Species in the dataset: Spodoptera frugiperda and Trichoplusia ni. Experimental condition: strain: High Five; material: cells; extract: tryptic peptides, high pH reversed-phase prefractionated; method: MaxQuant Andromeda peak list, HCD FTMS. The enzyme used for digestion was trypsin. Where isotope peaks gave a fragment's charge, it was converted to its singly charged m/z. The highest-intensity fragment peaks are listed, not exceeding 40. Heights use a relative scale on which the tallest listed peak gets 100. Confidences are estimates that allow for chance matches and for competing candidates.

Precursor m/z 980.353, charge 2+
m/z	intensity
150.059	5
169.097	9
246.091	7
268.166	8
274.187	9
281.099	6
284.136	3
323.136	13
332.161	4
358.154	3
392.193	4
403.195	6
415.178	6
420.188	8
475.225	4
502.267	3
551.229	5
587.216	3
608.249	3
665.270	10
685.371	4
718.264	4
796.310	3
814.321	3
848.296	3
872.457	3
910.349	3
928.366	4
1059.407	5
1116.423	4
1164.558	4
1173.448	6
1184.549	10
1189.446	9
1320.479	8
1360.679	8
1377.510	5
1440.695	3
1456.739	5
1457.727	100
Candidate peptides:
1. EPNPMGGMGGMGGM[Oxidation]GGMGGMM (confidence 80%)
2. EPNPMGGMGGMGGMGGM[Oxidation]GGMM (confidence 5%)
The doubt is over which residue is modified.
Organism: Trichoplusia ni | Measured neutral mass: 1958.691 Da
Ion assignments (top candidate): b3-H2O (323.136), b7-H2O (665.270), b4-H2O (420.188), b14 (1320.479), int. MGG (246.091), b13 (1173.448), y2 (281.099), b5-H2O (551.229), b11 (1059.407), b15 (1377.510), y1 (150.059), b12 (1116.423), b10 (928.366), b6-H2O (608.249), b8 (814.321), b10-H2O (910.349), b8-H2O (796.310)